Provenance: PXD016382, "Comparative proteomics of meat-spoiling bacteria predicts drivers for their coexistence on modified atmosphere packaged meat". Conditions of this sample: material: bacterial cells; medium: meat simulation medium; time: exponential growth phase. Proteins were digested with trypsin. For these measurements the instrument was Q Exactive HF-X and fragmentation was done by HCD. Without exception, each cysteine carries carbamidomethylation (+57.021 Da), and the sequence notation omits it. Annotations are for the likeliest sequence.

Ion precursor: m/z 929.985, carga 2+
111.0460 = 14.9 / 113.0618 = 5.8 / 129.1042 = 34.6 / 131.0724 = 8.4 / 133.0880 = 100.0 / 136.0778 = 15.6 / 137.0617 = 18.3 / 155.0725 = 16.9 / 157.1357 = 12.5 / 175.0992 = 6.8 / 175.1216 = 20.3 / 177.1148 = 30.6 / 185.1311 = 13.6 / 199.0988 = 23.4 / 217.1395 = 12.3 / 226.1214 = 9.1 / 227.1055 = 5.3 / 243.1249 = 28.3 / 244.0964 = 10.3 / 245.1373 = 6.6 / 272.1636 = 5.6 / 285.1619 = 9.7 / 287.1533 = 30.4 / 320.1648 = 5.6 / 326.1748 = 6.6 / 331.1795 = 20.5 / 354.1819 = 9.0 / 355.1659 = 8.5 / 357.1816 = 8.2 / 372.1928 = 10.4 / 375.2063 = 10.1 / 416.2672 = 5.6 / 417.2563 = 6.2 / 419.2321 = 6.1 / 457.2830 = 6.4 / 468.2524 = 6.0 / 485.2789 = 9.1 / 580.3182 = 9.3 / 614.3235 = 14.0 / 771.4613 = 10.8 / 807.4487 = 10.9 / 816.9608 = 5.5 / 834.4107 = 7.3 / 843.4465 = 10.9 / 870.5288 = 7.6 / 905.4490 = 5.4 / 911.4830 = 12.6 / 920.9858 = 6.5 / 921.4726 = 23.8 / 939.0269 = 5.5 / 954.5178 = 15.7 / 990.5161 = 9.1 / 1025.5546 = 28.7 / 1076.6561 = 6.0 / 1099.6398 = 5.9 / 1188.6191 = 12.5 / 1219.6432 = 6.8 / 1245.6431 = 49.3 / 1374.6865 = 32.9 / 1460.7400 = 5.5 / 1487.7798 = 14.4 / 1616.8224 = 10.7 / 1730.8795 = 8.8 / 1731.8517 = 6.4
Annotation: 136.0778: immonium Y; 175.1216: y1; 226.1214: b2-NH3; 354.1819: b3-H2O; 355.1659: b3-NH3; 357.1816: int. NEL; 372.1928: b3; 375.2063: int. FNL; 417.2563: y3; 457.2830: a4; 468.2524: b4-NH3; 485.2789: b4; 580.3182: y4; 614.3235: b5; 807.4487: y6; 834.4107: b7; 905.4490: b8; 920.9858: precursor-H2O++; 921.4726: precursor-NH3++; 954.5178: y7; 1025.5546: y8; 1188.6191: y9; 1245.6431: y10; 1374.6865: y11; 1487.7798: y12; 1616.8224: y13
Peptide: KNELEGYAFNLYLER
P(correct): 0.99
Mods: none
Theoretical neutral mass: 1857.9261 Da
Measured neutral mass: 1857.955 Da